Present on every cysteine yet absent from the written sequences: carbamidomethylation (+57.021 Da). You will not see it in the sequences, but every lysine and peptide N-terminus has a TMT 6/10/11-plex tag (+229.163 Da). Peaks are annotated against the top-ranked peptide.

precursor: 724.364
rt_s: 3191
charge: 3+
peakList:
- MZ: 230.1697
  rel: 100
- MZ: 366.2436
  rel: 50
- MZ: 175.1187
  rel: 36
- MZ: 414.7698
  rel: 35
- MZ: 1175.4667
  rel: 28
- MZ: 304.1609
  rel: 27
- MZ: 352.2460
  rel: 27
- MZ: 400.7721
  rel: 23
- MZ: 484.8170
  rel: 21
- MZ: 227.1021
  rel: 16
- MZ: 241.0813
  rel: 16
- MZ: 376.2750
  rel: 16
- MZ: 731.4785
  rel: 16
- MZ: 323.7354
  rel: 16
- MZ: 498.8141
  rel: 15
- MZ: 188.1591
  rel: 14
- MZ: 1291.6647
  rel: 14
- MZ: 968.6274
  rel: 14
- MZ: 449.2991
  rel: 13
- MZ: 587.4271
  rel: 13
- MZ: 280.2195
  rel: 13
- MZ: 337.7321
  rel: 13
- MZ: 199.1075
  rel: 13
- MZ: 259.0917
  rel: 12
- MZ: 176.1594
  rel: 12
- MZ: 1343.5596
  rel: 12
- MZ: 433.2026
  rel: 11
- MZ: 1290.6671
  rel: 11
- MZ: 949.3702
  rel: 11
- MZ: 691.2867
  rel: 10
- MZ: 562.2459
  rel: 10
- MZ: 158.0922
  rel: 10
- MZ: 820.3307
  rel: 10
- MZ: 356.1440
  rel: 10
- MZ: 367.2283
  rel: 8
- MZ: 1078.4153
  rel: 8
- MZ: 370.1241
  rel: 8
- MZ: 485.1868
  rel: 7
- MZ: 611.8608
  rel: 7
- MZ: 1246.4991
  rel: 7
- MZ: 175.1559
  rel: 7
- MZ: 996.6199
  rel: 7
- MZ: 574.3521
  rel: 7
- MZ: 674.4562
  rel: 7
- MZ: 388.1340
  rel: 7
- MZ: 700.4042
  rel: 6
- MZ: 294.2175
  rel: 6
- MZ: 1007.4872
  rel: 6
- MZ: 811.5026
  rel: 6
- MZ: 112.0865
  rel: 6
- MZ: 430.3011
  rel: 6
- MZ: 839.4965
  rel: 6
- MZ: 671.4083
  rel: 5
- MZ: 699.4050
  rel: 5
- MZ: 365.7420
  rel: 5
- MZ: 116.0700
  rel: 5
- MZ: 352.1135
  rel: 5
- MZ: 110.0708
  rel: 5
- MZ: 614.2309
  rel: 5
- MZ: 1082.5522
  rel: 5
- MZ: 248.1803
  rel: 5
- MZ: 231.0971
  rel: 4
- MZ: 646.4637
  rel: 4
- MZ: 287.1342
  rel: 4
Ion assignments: 175.1187 [y1 +R] | 304.1609 [y2 +E] | 433.2026 [y3 +E] | 562.2459 [y4 +E] | 691.2867 [y5 +E] | 820.3307 [y6 +E] | 949.3702 [y7 +E] | 1078.4153 [y8 +E] | 1175.4667 [y9 +P] | 1246.4991 [y10 +A] | 1343.5596 [y11 +P] | 587.4271 [b1 +K] | 294.2175 [b1++] | 674.4562 [b2 +S] | 337.7321 [b2++] | 731.4785 [b3 +G] | 366.2436 [b3++] | 414.7698 [b4++ +P] | 996.6199 [b6 +PA] | 498.8141 [b6++] | 611.8608 [b8++ +PE] | 158.0922 [y1-NH3] | 287.1342 [y2-NH3] | 811.5026 [b4-NH3] | 646.4637 [a2] | 968.6274 [a6] | 199.1075 [int. PE-CO] | 227.1021 [int. PE] | 231.0971 [int. EE-CO] | 241.0813 [int. EE-H2O] | 259.0917 [int. EE] | 356.1440 [int. PEE] | 370.1241 [int. EEE-H2O] | 388.1340 [int. EEE] | 485.1868 [int. PEEE] | 614.2309 [int. PEEEE] | 112.0865 [imm. R-NH3] | 230.1697 [cleaved tag]
Likeliest peptide: KSGPPAPEEEEEEER
Chance of being right: 99%
Could also be: none in contention
Formula: C86[13C]8H149N21[15N]2O35; Explained intensity: 69%; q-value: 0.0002; Measured neutral mass: 2170.070 Da; Residues the ladder does not order: none

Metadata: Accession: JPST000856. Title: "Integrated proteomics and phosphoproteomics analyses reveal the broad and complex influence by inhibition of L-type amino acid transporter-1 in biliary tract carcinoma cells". In terms of species, the sample is from Homo sapiens. The proteins had been digested by trypsin. Data were collected on Q Exactive.